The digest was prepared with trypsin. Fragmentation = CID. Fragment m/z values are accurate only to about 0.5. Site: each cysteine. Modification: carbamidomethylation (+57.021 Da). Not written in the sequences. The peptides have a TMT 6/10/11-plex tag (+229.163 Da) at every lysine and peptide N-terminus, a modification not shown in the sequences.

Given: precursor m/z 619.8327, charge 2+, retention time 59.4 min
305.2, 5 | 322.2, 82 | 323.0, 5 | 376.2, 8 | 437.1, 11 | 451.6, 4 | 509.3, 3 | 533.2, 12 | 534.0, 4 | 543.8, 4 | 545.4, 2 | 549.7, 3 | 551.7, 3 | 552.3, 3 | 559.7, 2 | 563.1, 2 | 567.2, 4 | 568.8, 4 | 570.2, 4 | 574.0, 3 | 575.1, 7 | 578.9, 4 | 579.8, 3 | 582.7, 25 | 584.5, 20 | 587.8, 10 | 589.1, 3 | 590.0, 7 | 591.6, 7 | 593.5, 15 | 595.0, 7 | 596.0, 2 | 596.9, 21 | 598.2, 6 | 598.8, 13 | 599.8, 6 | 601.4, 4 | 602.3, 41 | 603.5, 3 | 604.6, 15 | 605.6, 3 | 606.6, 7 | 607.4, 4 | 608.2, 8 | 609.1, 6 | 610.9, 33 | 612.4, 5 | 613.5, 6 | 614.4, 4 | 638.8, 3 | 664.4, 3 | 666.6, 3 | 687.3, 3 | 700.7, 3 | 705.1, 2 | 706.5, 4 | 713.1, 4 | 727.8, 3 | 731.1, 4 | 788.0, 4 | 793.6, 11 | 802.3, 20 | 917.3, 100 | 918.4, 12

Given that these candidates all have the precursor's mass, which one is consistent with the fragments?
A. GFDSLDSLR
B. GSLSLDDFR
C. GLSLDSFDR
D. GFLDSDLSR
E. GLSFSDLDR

B
The matched b and y ions number 2 for A, 8 for B, 3 for C, 0 for D and 2 for E.

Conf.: fairly high, 90%
Fragment matches: {"322.2": "y2+", "437.1": "y3+", "687.3": "b5+", "802.3": "b6+", "917.3": "b7+", "610.9": "prec-H2O++", "918.4": "b7+ M+1"}